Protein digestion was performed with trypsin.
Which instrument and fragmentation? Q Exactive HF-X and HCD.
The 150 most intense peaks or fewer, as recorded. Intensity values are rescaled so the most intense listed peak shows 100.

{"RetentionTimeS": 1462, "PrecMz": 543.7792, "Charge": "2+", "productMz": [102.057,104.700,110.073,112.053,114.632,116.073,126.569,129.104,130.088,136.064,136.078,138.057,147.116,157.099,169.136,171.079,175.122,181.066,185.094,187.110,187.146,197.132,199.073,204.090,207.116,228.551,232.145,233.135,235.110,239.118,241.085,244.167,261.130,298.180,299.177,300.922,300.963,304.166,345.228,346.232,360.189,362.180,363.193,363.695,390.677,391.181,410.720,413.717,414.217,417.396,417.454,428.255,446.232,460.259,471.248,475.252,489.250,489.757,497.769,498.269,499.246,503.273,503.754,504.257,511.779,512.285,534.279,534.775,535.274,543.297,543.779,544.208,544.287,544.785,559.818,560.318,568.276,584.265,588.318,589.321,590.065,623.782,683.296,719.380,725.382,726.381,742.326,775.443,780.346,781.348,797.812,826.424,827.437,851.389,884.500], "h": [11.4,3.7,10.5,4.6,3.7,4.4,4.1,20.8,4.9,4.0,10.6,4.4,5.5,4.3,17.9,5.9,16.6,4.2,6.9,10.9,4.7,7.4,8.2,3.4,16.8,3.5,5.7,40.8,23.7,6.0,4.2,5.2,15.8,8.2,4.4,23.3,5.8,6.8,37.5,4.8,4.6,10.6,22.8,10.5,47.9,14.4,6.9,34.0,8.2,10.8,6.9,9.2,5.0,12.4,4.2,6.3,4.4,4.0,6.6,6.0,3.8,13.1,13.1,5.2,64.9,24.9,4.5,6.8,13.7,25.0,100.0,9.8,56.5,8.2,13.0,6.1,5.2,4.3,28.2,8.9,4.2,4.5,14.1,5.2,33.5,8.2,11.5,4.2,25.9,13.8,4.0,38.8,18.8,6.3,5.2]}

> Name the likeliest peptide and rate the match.
1. M(+15.99)ITHQDIGR (prob. 99%)

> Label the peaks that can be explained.
175.12 y1, 232.15 y2, 345.23 y3, 460.26 y4, 588.32 y5, 725.38 y6, 363.19 y6++, 826.42 y7, 413.72 y7++, 261.13 b2, 362.18 b3, 499.25 b4, 742.33 b6, 197.13 b2-CH4SO, 298.18 b3-CH4SO, 233.14 a2, 471.25 a4, 511.78 prec-CH4SO++, 534.78 prec-H2O++, 535.27 prec-NH3++, 543.78 prec++, 110.07 H immonium, 346.23 y3 isotope, 363.70 y6++ isotope, 414.22 y7++ isotope, 512.29 prec-CH4SO++ isotope, 589.32 y5 isotope, 726.38 y6 isotope

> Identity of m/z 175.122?
The m/z 175.122 peak is y1, meaning the last residue (R), charge 1+.

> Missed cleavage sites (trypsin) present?
None were missed.

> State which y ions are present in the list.
y1, y2, y3, y4, y5, y6 and y7.

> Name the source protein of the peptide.
Translation initiation factor IF-3 (infC, A0AB35FYH2, Leuconostoc gelidum), residues 130 to 138 (shared; other genes: 1).